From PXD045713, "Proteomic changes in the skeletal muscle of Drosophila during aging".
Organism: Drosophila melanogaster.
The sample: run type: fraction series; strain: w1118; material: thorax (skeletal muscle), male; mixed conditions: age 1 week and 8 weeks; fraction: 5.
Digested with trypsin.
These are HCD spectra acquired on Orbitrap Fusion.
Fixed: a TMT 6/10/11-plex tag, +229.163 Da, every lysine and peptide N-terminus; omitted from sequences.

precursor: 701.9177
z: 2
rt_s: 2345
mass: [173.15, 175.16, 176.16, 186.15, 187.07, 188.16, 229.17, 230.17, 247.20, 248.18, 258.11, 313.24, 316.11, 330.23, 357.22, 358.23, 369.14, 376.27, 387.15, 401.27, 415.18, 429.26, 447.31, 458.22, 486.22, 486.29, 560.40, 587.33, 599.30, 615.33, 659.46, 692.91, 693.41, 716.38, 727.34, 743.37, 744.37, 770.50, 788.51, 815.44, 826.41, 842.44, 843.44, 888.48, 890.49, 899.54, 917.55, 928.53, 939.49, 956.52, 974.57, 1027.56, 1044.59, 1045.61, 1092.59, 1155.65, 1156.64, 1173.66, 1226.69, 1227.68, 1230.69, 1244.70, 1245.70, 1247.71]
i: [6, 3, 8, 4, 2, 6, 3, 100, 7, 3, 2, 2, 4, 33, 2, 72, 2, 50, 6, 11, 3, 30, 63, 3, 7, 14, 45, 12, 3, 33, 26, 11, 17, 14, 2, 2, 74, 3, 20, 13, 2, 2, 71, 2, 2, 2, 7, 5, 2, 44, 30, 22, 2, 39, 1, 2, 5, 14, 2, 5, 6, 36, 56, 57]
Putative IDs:
  QAGEEVIAK 99%
PTMs: only the fixed ones | Elemental formula: C56[13C]8H109N13[15N]2O19 | Calculated monoisotopic mass: 1401.8233 Da | Precursor error: -1.8 ppm | Backbone bonds with an ion: 8 of 8 | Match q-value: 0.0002 | Species: Drosophila melanogaster | Precursor neutral mass: 1401.821 Da | Residues whose order the peaks leave open: none
Matched peaks: cleaved tag = 230.17, b5+ = 744.37, b1+ = 358.23, b6+ = 843.44, y2+ = 447.31, y1+ = 376.27, y3+ = 560.40, b7+ = 956.52, y8+ = 1045.61, b4+ = 615.33, y4++ = 330.23, y7+ = 974.57, b2+ = 429.26, y4+ = 659.46, b8+ = 1027.56, y5+ = 788.51, prec-NH3++ = 693.41, b3+ = 486.29, a5+ = 716.38, a6+ = 815.44, a4+ = 587.33, a2+ = 401.27, prec-H2O++ = 692.91, y6+ = 917.55, internal AGEE = 387.15, a7+ = 928.53, internal GEE = 316.11, y5-H2O+ = 770.50, internal GEEV = 415.18, b6-NH3+ = 826.41, internal AGE = 258.11, internal GE = 187.07, b5-NH3+ = 727.34, b7-NH3+ = 939.49, y6-H2O+ = 899.54